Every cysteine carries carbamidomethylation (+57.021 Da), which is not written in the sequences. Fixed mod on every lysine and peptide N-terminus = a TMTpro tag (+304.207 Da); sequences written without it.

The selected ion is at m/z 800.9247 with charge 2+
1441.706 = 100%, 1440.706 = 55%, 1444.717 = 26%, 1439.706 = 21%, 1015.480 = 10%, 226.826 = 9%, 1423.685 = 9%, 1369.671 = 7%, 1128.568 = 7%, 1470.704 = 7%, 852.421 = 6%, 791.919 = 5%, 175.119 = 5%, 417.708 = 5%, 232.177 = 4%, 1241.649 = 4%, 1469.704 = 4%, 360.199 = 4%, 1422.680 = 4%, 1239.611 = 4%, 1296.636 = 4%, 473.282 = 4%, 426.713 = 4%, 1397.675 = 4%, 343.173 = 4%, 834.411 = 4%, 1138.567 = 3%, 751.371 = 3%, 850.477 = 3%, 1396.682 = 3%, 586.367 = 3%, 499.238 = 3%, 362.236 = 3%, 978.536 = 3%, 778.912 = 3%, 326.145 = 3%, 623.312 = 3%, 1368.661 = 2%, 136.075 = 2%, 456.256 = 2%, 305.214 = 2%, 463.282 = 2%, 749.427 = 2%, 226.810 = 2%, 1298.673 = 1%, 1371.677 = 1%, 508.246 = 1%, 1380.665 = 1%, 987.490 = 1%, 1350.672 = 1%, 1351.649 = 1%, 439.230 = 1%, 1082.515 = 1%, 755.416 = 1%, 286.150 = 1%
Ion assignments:
175.119 → y(1) +R
360.199 → y(3) +GQ
473.282 → y(4) +L
586.367 → y(5) +I
749.427 → y(6) +Y
850.477 → y(7) +T
978.536 → y(8) +Q
1138.567 → y(9) +C
1239.611 → y(10) +T
362.236 → b(1) +G
463.282 → b(2) +T
623.312 → b(3) +C
751.371 → b(4) +Q
852.421 → b(5) +T
1015.480 → b(6) +Y
1128.568 → b(7) +I
1241.649 → b(8) +L
1298.673 → b(9) +G
286.150 → y(2)-NH3
343.173 → y(3)-NH3
456.256 → y(4)-NH3
834.411 → b(5)-H2O
987.490 → a(6)
791.919 → precursor-H2O²⁺
136.075 → immonium Y
305.214 → tag ion
Ranking:
#1 GTCQTYILGQR - 0.99
Modified residues: only the fixed ones
Mass error: -0.9 ppm
Cleavages seen: 10 of 10
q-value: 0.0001
Precursor neutral mass: 1599.835 Da

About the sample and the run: Protease for the digest: trypsin. The mass spectrometer was Orbitrap Fusion Lumos.